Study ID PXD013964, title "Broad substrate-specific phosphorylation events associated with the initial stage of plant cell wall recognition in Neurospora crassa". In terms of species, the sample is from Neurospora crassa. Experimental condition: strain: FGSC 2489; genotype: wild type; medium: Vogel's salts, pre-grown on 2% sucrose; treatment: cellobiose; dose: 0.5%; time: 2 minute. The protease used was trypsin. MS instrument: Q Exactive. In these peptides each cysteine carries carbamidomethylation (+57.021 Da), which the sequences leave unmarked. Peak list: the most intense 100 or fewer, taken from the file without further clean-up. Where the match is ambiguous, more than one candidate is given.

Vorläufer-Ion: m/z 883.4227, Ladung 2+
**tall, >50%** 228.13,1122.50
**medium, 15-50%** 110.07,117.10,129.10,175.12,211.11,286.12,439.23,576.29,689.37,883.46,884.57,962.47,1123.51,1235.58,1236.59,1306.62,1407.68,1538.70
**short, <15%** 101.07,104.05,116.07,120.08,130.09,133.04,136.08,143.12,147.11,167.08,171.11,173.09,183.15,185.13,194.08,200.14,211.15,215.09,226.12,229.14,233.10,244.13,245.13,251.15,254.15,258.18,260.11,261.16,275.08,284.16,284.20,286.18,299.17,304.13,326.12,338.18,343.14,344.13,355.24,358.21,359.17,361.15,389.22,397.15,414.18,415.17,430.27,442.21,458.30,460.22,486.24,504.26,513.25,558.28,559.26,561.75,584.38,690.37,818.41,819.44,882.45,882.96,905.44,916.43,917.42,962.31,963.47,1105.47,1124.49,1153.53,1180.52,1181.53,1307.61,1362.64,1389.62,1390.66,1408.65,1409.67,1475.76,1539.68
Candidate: VQMTALCGSELHTYR
Assignment confidence: 0.99
Not ruled out: none
Modified residues: only the fixed ones; Molecular formula: C74H120N22O24S2; Calculated mass: 1764.8287 Da; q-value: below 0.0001; Protein match: S-(Hydroxymethyl)glutathione dehydrogenase (NCU00028, U9WGL1); Residues: 40-54; Protein's organism: Neurospora crassa; Neutral mass: 1764.831 Da
Fragment matches:
immonium Q: 101.07
immonium M: 104.05
immonium H: 110.07
immonium C(cam): 133.04
immonium Y: 136.08
internal TA: 173.09
y1: 175.12
internal AL: 185.13
a2: 200.14
b2-NH3: 211.11
internal MT-H2O: 215.09
b2: 228.13
b2 isotope: 229.14
internal MT: 233.10
internal LH: 251.15
internal QM: 260.11
internal MTA-H2O: 286.12
internal TAL: 286.18
internal MTA: 304.13
y2: 338.18
internal QMT-H2O: 343.14
b3: 359.17
internal QMT: 361.15
y3: 439.23
b4-H2O: 442.21
b4: 460.22
b5-H2O: 513.25
y4-H2O: 558.28
y4-NH3: 559.26
y9^2+: 561.75
y4: 576.29
y5: 689.37
y5 isotope: 690.37
y6: 818.41
y7: 905.44
y8: 962.47
y8 isotope: 963.47
y9-NH3: 1105.47
y9: 1122.50
y9 isotope: 1123.51
y10: 1235.58
y10 isotope: 1236.59
y11: 1306.62
y12-NH3: 1390.66
y12: 1407.68
y13: 1538.70